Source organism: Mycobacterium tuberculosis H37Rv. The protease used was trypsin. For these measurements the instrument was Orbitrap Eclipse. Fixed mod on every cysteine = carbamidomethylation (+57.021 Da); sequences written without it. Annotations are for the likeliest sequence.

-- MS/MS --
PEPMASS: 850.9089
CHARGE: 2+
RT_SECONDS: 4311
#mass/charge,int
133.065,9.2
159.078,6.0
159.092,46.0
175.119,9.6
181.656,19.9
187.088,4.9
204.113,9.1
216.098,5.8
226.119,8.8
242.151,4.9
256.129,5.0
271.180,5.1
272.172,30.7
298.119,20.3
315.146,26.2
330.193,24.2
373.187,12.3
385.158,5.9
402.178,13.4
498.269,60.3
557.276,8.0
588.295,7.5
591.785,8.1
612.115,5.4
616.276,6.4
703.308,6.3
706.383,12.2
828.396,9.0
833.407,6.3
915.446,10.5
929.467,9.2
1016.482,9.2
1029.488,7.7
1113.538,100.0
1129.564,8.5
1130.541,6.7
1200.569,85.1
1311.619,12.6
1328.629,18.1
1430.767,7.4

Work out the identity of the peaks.
* 159.09 = imm W
* 175.12 = y1
* 216.10 = internal-QS
* 272.17 = y2
* 315.15 = internal-WQ
* 373.19 = b3
* 402.18 = internal-WQS
* 498.27 = y4
* 557.28 = y10^2
* 591.79 = y11-H2O^2
* 616.28 = internal-PTSCAV
* 828.40 = y7
* 915.45 = y8
* 1016.48 = y9
* 1113.54 = y10
* 1200.57 = y11
* 1311.62 = y12-NH3
* 1328.63 = y12

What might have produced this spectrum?
SVWQSPTSCAVPEPR (0.99)

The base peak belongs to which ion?
m/z 1113.538 represents y10, namely the last 10 residues (PTSCAVPEPR), charge 1+.

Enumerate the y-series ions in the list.
y1, y2, y4, y7, y8, y9, y10, y11 and y12.